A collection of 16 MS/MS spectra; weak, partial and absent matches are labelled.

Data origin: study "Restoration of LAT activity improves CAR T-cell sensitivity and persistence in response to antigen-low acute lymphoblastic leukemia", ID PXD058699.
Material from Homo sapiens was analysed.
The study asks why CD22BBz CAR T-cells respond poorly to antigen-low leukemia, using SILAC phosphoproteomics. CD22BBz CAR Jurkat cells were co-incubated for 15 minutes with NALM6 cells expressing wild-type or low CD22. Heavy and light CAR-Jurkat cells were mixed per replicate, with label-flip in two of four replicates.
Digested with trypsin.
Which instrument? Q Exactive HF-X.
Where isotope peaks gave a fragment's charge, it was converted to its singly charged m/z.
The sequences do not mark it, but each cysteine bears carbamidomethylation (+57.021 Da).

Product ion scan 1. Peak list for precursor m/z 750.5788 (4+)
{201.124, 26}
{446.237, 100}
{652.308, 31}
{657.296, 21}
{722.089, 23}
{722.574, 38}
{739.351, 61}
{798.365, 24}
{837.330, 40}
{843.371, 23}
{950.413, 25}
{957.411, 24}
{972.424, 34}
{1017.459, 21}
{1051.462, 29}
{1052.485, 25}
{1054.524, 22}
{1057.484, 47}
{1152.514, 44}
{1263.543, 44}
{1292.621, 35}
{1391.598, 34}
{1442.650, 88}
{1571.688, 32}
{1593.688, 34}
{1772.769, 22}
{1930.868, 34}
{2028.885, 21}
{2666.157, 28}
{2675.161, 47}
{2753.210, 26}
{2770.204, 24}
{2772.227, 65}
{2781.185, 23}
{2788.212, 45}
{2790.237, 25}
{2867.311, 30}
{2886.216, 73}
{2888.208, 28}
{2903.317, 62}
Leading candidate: LSQNSMHSSPASSNYQQTTISHS[Phospho]PSSR
Probability: 95%
Modified residues: phosphorylation on S23; Theoretical neutral mass: 2998.2876 Da; Residues the ladder does not order: Q3-H7, P10-S12, Y15-Q17, S21-S23, P24-R27
Peak assignments:
- y4, 446.237
- y26, 2886.216
- y7-98, 739.351
- y10, 1152.514
- y11-17, 1263.543
- y7, 837.330
- y12-17, 1391.598
- b9, 972.424
- y13, 1571.688
- y9, 1051.462
- b2, 201.124
- y8, 950.413
- y20-98(2+), 1052.485
- y17-17(2+), 957.411
- b7, 798.365
- y14(2+), 843.371
- y25-18, 2781.185
- y10-98, 1054.524
- y15, 1772.769

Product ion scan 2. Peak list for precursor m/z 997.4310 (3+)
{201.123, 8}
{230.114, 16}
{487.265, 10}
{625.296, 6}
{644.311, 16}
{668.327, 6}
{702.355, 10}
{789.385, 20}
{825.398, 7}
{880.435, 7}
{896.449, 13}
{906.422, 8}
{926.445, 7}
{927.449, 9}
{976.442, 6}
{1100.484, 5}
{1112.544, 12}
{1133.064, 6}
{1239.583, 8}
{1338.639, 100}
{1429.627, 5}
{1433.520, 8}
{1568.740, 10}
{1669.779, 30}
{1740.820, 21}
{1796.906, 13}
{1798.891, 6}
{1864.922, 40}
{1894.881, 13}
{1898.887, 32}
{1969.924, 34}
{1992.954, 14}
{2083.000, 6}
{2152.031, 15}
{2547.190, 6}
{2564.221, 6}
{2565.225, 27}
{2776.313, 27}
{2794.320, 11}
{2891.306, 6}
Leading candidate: TQS[Phospho]GSSLS[Phospho]LASAATTEPESVHSGGTPSQR
Probability: 40%
Next best: TQSGS[Phospho]SLS[Phospho]LASAATTEPESVHSGGTPSQR - 20%; TQSGSS[Phospho]LS[Phospho]LASAATTEPESVHSGGTPSQR - 20%; TQS[Phospho]GSS[Phospho]LSLASAATTEPESVHSGGTPSQR - 5%
The fragments leave the site open.
Peak assignments, assuming the first:
- y13, 1338.639
- y20, 1969.924
- y19, 1898.887
- y16, 1669.779
- y17, 1740.820
- y8, 789.385
- b2, 230.114
- y22-98, 2152.031
- y11, 1112.544
- y4, 487.265
- y15, 1568.740
- y7, 702.355
- internal SL, 201.123
- y18(2+), 906.422
- y9, 926.445
- y23-98(2+), 1133.064
- y21, 2083.000

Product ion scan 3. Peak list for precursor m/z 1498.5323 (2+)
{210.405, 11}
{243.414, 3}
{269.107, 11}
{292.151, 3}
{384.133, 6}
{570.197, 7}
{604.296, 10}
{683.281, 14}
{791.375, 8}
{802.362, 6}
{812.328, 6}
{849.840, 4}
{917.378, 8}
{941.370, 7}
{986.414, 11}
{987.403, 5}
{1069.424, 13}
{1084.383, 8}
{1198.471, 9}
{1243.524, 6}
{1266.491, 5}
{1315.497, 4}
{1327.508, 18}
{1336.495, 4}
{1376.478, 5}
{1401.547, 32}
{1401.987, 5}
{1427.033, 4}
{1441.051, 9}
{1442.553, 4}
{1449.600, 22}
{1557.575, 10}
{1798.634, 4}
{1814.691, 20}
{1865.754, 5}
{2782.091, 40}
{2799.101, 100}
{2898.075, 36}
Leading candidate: MHDGELEEQEEDDEKS[Phospho]DS[Phospho]EGGDLDK
Probability: 99%
Modified residues: phosphorylation on S16 and phosphorylation on S18; Theoretical neutral mass: 2995.0475 Da; Residues the ladder does not order: M1-H2, G4-E5, E14-K15, S16-E19, G20-K25
Peak assignments:
- b15, 1814.691
- b11, 1327.508
- b6, 683.281
- b9, 1069.424
- b2, 269.107
- b13, 1557.575
- y6, 604.296
- b10, 1198.471
- y9-98, 917.378
- y10-98, 1084.383
- b8, 941.370
- b5, 570.197
- b7, 812.328
- y8-98, 802.362
- b3, 384.133
- b24-98(2+), 1376.478
- b12, 1442.553
- y23-98(2+), 1315.497

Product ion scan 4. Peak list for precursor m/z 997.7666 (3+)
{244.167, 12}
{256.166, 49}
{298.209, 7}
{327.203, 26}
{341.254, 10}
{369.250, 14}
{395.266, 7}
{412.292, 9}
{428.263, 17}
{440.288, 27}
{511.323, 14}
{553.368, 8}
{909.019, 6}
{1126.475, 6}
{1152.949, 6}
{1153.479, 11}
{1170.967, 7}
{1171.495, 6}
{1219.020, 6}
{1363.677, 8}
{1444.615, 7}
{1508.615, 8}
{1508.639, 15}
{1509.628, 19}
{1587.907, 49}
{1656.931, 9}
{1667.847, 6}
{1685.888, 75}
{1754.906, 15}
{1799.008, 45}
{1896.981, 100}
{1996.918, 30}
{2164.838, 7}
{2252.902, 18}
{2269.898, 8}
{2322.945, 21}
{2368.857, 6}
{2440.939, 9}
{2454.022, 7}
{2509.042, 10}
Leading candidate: LAALALASSENSSST[Phospho]PEECEEM[Oxidation]SEKPK
Probability: 35%
Next best: LAALALASSENSSS[Phospho]TPEECEEM[Oxidation]SEKPK - 15%; LAALALAS[Phospho]SENSSSTPEECEEM[Oxidation]SEKPK - 10%; LAALALASSENSS[Phospho]STPEECEEM[Oxidation]SEKPK - 10%
The fragments leave the site open.
Peak assignments, assuming the first:
- b3, 256.166
- b5, 440.288
- internal AALA, 327.203
- b4, 369.250
- y2, 244.167
- y9, 1153.479
- a4, 341.254
- a5, 412.292
- b6, 553.368
- y20-98, 2269.898
- y12, 1508.615
- y21-98(2+), 1170.967
- y22-98, 2454.022

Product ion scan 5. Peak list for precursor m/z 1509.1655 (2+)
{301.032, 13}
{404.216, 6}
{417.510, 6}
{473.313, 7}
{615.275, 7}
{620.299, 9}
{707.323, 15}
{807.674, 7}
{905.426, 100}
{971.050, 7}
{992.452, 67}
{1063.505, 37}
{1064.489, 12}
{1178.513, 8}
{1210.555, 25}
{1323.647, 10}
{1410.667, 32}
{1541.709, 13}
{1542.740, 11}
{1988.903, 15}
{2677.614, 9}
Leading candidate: SVITYS[Phospho]PTTGTCQMSLFASPTSSEEQK
Probability: 55%
Next best: SVITYSPTTGT[Phospho]CQMSLFASPTSSEEQK - 10%; SVITYSPTT[Phospho]GTCQMSLFASPTSSEEQK - 10%; SVITYSPT[Phospho]TGTCQMSLFASPTSSEEQK - 5%
The fragments leave the site open.
Peak assignments, assuming the first:
- y8, 905.426
- y9, 992.452
- y10, 1063.505
- y13, 1410.667
- y11, 1210.555
- y6, 707.323
- y14, 1541.709
- y12, 1323.647
- y5, 620.299
- y22-98(2+), 1178.513
- y3, 404.216

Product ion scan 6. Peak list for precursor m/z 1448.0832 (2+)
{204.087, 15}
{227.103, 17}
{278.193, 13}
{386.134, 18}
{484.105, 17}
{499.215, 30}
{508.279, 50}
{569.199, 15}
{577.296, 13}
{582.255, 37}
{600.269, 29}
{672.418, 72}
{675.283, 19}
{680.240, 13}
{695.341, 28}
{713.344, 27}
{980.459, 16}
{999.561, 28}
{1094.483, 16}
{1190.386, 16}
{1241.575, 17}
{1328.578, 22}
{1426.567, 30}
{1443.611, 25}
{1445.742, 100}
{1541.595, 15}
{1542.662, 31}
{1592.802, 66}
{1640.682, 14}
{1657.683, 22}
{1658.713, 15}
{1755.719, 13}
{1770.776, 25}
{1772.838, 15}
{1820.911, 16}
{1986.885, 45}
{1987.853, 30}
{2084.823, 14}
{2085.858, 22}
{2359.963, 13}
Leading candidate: SNS[Phospho]DITISELDVDSFDECIS[Phospho]PTYK
Probability: 60%
Next best: S[Phospho]NSDITISELDVDSFDECIS[Phospho]PTYK - 40%
The fragments leave the site open.
Peak assignments, assuming the first:
- y4, 508.279
- y17-98, 1986.885
- y13-98, 1542.662
- y11, 1426.567
- b5-98, 499.215
- b6-98, 600.269
- b7-98, 713.344
- y15-98, 1770.776
- y12-98, 1443.611
- y14-98, 1657.683
- y11-98, 1328.578
- y5, 675.283
- b4-98, 386.134
- y10-98, 1241.575
- b4, 484.105
- y9-98, 1094.483
- y12, 1541.595
- y17, 2084.823
- y13, 1640.682
- y5-98, 577.296
- b6-18, 680.240
- y14, 1755.719

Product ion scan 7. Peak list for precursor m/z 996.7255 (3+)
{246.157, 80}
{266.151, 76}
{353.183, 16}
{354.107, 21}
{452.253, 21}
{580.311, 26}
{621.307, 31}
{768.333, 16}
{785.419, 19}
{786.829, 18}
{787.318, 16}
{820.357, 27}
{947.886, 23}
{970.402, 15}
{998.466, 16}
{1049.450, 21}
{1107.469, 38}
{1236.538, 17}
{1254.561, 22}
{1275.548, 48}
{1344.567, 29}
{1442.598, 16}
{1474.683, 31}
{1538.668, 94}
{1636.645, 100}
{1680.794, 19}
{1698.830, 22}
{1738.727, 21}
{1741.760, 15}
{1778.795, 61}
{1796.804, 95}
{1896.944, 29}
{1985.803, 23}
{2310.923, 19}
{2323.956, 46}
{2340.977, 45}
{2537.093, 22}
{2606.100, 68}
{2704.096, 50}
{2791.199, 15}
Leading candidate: SVS[Phospho]PVQDLDDDTPPS[Phospho]PAHSDM[Oxidation]PYDAR
Probability: 85%
Next best: S[Phospho]VSPVQDLDDDTPPS[Phospho]PAHSDM[Oxidation]PYDAR - 15%
The fragments leave the site open.
Modified residues: phosphorylation on S3, phosphorylation on S15 and oxidation on M21; Theoretical neutral mass: 2987.1569 Da; Residues the ladder does not order: S1-S3, P4-Q6, D7-T12, P13-S15, P16-A17, S19-D20, P22-D24, A25-R26
Peak assignments, assuming the first:
- y14, 1636.645
- y14-98, 1538.668
- y2, 246.157
- y24-98, 2704.096
- y11, 1275.548
- y21-98, 2340.977
- y9, 1107.469
- y5, 621.307
- y12-98, 1344.567
- y15-98(2+), 820.357
- b6-98, 580.311
- y23-98, 2537.093
- b12-98, 1254.561
- y19-98(2+), 1049.450
- b5-98, 452.253
- b3, 354.107
- y20, 2310.923
- b4-98, 353.183
- y6, 768.333
- y8, 970.402

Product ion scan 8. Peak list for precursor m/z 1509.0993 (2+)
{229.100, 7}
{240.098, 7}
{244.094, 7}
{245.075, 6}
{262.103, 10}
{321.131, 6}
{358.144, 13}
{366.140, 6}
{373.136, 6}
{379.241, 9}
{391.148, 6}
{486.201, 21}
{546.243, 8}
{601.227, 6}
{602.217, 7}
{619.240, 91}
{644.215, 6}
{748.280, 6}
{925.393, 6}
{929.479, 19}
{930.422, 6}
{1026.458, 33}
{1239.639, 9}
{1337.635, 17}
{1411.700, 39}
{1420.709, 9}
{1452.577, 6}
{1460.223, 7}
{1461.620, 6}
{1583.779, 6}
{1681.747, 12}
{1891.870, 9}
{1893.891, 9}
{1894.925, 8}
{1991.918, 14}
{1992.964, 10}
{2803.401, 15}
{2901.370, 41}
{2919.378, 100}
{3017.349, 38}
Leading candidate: TGEILSESSM[Oxidation]ENDDEATEVTDEPMEQD
Probability: 60%
Peak assignments:
- y5, 619.240
- internal PMEQ, 486.201
- internal EPM, 358.144
- y2, 262.103
- y2-18, 244.094
- y5-17, 602.217
- y5-18, 601.227
- y6, 748.280
- y3, 391.148
- y2-17, 245.075
- y3-18, 373.136

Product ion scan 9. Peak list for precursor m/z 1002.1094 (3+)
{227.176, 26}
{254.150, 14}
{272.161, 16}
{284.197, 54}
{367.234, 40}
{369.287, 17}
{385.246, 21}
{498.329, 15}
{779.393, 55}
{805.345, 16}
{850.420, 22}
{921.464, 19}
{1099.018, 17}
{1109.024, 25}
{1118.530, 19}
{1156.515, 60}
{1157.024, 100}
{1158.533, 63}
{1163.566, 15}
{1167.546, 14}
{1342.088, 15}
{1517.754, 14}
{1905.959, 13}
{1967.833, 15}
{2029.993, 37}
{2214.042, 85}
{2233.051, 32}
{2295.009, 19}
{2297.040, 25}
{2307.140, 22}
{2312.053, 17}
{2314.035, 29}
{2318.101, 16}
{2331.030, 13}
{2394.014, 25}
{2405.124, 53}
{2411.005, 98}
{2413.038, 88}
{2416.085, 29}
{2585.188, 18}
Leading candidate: MLSST[Phospho]PPT[Phospho]PIACAPSAVNQAAPHQQNR
Probability: 25%
Next best: MLSS[Phospho]T[Phospho]PPTPIACAPSAVNQAAPHQQNR - 20%; MLS[Phospho]ST[Phospho]PPTPIACAPSAVNQAAPHQQNR - 15%; MLS[Phospho]STPPT[Phospho]PIACAPSAVNQAAPHQQNR - 15%
The fragments leave the site open.
Peak assignments, assuming the first:
- b11-98, 1158.533
- y6, 779.393
- y22, 2405.124
- y19, 2029.993
- y22-98, 2307.140
- y7, 850.420
- y8, 921.464
- y10, 1163.566
- y14, 1517.754

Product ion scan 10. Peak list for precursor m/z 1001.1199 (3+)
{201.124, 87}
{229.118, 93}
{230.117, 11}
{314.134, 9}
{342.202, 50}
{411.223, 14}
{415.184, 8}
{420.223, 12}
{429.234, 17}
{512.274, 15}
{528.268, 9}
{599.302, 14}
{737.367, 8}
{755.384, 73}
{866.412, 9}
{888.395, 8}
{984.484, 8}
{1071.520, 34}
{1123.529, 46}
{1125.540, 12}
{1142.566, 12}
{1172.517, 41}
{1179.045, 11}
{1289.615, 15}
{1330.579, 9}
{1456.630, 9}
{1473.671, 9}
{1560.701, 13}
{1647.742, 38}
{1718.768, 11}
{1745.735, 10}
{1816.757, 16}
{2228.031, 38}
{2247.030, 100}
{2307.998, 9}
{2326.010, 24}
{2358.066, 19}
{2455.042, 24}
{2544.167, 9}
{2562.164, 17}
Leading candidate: DLLSTQPSETLASSDS[Phospho]FASTQPTHSWK
Probability: 85%
Next best: DLLSTQPSETLASS[Phospho]DSFASTQPTHSWK - 10%
The fragments leave the site open.
Modified residues: phosphorylation on S16; Theoretical neutral mass: 3000.3390 Da; Residues the ladder does not order: D1-L2, T5-Q6, S8-L11, S13-D15, T20-H24, S25-K27
Peak assignments, assuming the first:
- b2, 229.118
- a2, 201.124
- b7, 755.384
- b3, 342.202
- y21-98(2+), 1123.529
- y21(2+), 1172.517
- y15-98, 1647.742
- y9, 1071.520
- b22-18, 2326.010
- y22-17, 2455.042
- y24-98, 2562.164
- b4, 429.234
- y16, 1816.757
- y11, 1289.615
- b5-18, 512.274
- b4-18, 411.223
- internal PSETLA, 599.302
- y14-98, 1560.701
- y3, 420.223
- y10, 1142.566
- y10-17, 1125.540
- y16-98, 1718.768
- y15, 1745.735
- internal PSE, 314.134
- y7-17, 866.412
- y24(2+), 1330.579
- y13-98, 1473.671
- internal PSETL, 528.268
- y12, 1456.630
- internal PSET, 415.184
- y6-18, 737.367
- y8, 984.484

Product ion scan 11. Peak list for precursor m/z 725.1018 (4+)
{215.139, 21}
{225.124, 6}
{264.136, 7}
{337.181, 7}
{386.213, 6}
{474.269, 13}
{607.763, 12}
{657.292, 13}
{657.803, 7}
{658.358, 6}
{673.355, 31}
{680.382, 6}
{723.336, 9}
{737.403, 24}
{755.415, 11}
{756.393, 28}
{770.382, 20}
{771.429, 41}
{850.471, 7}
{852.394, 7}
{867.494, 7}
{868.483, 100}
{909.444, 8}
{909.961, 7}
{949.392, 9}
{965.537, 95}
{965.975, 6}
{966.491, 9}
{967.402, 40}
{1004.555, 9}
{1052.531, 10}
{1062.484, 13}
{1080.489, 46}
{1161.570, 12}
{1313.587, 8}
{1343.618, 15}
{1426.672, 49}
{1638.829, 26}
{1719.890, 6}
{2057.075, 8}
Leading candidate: KKPEDSPSDDDVLIVYELT[Phospho]PTAEQK
Probability: 85%
Modified residues: phosphorylation on T19; Theoretical neutral mass: 2896.3631 Da; Residues the ladder does not order: K1-D11, Y16-E17, L18-T19, P20-K25
Peak assignments:
- b13, 1426.672
- y6, 673.355
- y7-98, 756.393
- b15, 1638.829
- b14(2+), 770.382
- b12(2+), 657.292
- b11(2+), 607.763
- y10-98, 1161.570
- b12, 1313.587
- y6(2+), 337.181
- b17(2+), 965.975

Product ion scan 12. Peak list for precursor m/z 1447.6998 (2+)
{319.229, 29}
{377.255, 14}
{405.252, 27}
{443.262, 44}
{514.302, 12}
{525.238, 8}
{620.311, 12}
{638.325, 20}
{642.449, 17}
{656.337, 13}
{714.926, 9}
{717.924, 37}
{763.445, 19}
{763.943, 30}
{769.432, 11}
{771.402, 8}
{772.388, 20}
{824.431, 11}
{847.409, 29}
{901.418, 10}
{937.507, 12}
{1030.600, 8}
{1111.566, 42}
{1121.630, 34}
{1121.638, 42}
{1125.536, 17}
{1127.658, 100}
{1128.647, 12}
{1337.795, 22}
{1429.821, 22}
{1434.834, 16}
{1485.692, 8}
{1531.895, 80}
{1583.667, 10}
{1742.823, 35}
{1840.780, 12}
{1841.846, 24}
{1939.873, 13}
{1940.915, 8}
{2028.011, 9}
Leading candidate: LSAQGQAISVVGSLSSMS[Phospho]PLEEEAPQAK
Probability: 70%
Next best: LSAQGQAISVVGSLSS[Phospho]MSPLEEEAPQAK - 10%; LSAQGQAISVVGSLS[Phospho]SMSPLEEEAPQAK - 5%
The fragments leave the site open.
Peak assignments, assuming the first:
- y4, 443.262
- y10, 1111.566
- y17-98, 1742.823
- b7-18, 638.325
- y7, 772.388
- y18, 1939.873
- b7, 656.337
- b10-18, 937.507
- y17, 1840.780
- y5, 514.302
- b8, 769.432
- y14, 1583.667
- y8, 901.418
- y20-98, 2028.011
- y14-98, 1485.692

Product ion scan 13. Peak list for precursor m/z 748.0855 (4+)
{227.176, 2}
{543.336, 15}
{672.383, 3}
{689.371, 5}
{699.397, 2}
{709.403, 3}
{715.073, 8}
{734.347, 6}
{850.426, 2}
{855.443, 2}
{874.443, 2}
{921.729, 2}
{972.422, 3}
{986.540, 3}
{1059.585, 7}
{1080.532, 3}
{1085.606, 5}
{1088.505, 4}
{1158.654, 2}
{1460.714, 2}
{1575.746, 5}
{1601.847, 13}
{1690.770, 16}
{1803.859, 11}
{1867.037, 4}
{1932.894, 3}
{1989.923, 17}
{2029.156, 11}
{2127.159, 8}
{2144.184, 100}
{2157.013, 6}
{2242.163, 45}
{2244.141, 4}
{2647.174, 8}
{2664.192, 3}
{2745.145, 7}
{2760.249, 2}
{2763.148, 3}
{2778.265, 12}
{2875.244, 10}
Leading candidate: unidentified

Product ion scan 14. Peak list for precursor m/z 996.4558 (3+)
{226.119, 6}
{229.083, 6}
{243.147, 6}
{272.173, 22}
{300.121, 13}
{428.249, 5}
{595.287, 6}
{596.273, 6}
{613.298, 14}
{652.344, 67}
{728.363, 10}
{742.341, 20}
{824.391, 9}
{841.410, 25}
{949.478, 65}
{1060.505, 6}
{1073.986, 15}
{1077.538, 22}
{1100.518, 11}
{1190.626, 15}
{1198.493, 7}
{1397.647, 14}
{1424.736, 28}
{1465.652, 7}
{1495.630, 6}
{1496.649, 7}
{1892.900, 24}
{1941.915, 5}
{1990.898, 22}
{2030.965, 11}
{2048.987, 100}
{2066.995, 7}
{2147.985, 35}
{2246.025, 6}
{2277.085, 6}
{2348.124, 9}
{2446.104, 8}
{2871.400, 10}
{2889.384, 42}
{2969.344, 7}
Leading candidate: [Acetyl]-ADANKAEVPGATGGDS[Phospho]PHLQPAEPPGEPR
Probability: 80%
Next best: [Acetyl]-ADANKAEVPGAT[Phospho]GGDSPHLQPAEPPGEPR - 10%
The fragments leave the site open.
Peak assignments, assuming the first:
- y21-98, 2048.987
- y6, 652.344
- y9, 949.478
- y13, 1424.736
- b8, 841.410
- y10, 1077.538
- y2, 272.173
- b7, 742.341
- y11, 1190.626
- y21(2+), 1073.986
- b6, 613.298
- b3, 300.121
- y24-98, 2348.124
- y24, 2446.104
- b16-98, 1465.652
- b6-18, 595.287
- b6-17, 596.273
- b2, 229.083
- y10-17, 1060.505
- internal QP, 226.119
- internal NK, 243.147
- y22, 2246.025
- y23-98, 2277.085
- internal KAEV, 428.249

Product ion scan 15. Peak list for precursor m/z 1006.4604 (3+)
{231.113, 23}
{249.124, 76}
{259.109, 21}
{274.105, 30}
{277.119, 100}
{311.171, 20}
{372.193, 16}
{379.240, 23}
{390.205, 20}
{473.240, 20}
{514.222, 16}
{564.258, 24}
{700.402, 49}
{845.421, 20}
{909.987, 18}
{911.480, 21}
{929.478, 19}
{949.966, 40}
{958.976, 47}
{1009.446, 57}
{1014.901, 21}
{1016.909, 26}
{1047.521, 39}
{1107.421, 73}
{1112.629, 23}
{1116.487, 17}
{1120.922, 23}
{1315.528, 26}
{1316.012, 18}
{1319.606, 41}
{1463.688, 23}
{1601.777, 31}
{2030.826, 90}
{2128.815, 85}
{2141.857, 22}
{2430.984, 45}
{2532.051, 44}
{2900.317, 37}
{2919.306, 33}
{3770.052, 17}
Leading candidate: unidentified

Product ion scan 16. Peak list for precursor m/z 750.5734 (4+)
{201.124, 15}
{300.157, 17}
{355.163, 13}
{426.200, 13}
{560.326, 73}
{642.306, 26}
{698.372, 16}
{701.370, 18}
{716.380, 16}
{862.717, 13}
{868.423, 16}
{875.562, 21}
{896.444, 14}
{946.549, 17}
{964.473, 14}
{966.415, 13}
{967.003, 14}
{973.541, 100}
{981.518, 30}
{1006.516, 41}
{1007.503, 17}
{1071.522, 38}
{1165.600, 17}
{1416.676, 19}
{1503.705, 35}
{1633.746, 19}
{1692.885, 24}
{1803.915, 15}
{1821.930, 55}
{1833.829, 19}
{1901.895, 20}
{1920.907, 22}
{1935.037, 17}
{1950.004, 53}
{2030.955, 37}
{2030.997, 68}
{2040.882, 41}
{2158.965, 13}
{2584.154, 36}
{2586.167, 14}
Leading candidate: VAEPGAEATSS[Phospho]TGEESGSEHPPAVPM[Oxidation]HNK
Probability: 20%
Next best: VAEPGAEATS[Phospho]STGEESGSEHPPAVPM[Oxidation]HNK - 15%; VAEPGAEAT[Phospho]SSTGEESGSEHPPAVPM[Oxidation]HNK - 10%; VAEPGAEATSST[Phospho]GEESGSEHPPAVPM[Oxidation]HNK - 10%
The fragments leave the site open.
Peak assignments, assuming the first:
- y9, 1006.516
- y14, 1503.705
- y5, 642.306
- y13, 1416.676
- b3, 300.157